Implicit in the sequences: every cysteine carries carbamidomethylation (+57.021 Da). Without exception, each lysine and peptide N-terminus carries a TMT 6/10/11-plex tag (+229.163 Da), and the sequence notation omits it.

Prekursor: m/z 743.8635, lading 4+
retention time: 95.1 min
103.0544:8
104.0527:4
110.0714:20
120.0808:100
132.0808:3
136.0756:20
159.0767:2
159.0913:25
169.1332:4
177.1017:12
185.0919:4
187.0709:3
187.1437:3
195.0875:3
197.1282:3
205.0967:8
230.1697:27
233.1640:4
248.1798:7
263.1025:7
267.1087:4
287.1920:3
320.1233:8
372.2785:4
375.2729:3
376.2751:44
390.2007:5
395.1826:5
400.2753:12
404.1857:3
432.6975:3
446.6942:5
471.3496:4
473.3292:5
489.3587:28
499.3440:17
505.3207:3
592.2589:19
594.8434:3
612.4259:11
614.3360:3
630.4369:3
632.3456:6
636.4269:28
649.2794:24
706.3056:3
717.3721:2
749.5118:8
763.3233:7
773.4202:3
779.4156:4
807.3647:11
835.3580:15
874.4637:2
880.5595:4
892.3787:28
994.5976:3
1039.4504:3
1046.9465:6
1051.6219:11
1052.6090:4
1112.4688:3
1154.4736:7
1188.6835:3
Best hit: CSDGWGFDATTLDEHGNMLFLK
Estimated probability: 99%
PTMs: only the fixed ones | Chemical formula: C126[13C]8H200N30[15N]2O40S2 | Calculated mass: 2971.4250 Da | Share of listed intensity explained: 75% | Protein's organism: Bos taurus
Peaks accounted for:
103.0544:8 "?"
104.0527:4 "M immonium"
110.0714:20 "H immonium"
120.0808:100 "F immonium"
132.0808:3 "?"
136.0756:20 "?"
159.0767:2 "internal DA-CO"
159.0913:25 "W immonium"
169.1332:4 "?"
177.1017:12 "internal GF-CO"
185.0919:4 "?"
187.0709:3 "internal DA"
187.1437:3 "?"
195.0875:3 "internal HG"
197.1282:3 "?"
205.0967:8 "internal GF"
230.1697:27 "whole tag"
233.1640:4 "?"
248.1798:7 "?"
263.1025:7 "internal FD"
267.1087:4 "internal EH"
287.1920:3 "?"
320.1233:8 "internal GFD"
372.2785:4 "?"
375.2729:3 "?"
376.2751:44 "y1"
390.2007:5 "b1"
395.1826:5 "?"
400.2753:12 "?"
404.1857:3 "?"
432.6975:3 "?"
446.6942:5 "?"
471.3496:4 "y2-H2O"
473.3292:5 "?"
489.3587:28 "y2"
499.3440:17 "?"
505.3207:3 "?"
592.2589:19 "b3"
594.8434:3 "y8++"
612.4259:11 "?"
614.3360:3 "?"
630.4369:3 "?"
632.3456:6 "?"
636.4269:28 "y3"
649.2794:24 "b4"
706.3056:3 "?"
717.3721:2 "?"
749.5118:8 "y4"
763.3233:7 "?"
773.4202:3 "y11++"
779.4156:4 "?"
807.3647:11 "a5"
835.3580:15 "b5"
874.4637:2 "y13++"
880.5595:4 "y5"
892.3787:28 "b6"
994.5976:3 "y6"
1039.4504:3 "b7"
1046.9465:6 "b17++"
1051.6219:11 "y7"
1052.6090:4 "?"
1112.4688:3 "b18++"
1154.4736:7 "b8"
1188.6835:3 "y8"

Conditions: Organism: Bos taurus. Recorded for this sample: strain: Holstein; material: blood plasma. Proteins were digested with trypsin. The instrument was Q Exactive Plus.